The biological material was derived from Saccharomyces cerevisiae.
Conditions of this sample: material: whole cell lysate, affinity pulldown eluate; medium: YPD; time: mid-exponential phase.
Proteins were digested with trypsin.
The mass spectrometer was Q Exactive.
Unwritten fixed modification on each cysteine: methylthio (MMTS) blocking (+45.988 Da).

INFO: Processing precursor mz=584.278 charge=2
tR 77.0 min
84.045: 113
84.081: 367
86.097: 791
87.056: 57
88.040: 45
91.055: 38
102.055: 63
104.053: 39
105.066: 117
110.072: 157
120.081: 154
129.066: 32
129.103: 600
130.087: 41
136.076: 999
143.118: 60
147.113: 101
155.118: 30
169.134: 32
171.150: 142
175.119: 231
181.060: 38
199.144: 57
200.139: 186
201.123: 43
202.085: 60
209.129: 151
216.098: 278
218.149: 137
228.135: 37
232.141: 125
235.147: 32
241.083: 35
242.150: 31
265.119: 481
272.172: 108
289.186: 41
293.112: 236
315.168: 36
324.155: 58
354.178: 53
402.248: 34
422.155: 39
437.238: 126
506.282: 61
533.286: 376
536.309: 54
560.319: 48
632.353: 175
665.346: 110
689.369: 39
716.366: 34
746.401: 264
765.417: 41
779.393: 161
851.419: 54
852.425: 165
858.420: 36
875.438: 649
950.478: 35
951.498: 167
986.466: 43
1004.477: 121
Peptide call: YEENVMNIR
Confidence: confident, 99%
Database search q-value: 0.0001 | Protein: Serine/threonine-protein phosphatase 2B catalytic subunit A1 (CNA1, P23287) | Position in protein: 360-368 | Protein's organism: Saccharomyces cerevisiae | Observed mass: 1166.541 Da | Stretches of unproven order: N7-I8
Fragment ions: 84.045 imm E-H2O | 86.097 imm L/I | 87.056 imm N | 102.055 imm E | 104.053 imm M | 136.076 imm Y | 175.119 y1+ | 200.139 NI-CO internal | 228.135 NI internal | 265.119 a2+ | 293.112 b2+ | 402.248 y3+ | 422.155 b3+ | 533.286 y4+ | 632.353 y5+ | 746.401 y6+ | 858.420 y7-NH3+ | 875.438 y7+ | 986.466 y8-H2O+ | 1004.477 y8+